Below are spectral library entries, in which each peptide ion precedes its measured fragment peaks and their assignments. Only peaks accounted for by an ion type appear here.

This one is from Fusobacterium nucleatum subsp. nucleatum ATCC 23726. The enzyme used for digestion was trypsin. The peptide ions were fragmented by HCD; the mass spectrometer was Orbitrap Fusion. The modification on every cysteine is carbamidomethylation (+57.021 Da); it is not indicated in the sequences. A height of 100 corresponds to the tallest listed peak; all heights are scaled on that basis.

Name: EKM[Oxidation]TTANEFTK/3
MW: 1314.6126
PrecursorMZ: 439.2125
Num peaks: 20
120.081 43 Imm-F
129.102 83 y1-H2O+
130.086 47 y1-NH3+
147.113 100 y1+
186.089 15 int. AN
230.150 18 a2+
240.135 49 b2-H2O+
244.093 29 int. NE
248.161 73 y2+
315.131 15 int. ANE
341.182 20 b3-CH4SO+
387.171 12 b3-H2O+
391.163 15 int. NEF
395.228 45 y3+
506.256 22 y4-H2O+
524.270 27 y4+
621.284 26 y5-NH3+
638.311 48 y5+
692.324 18 y6-NH3+
709.347 32 y6+
P(correct): 99%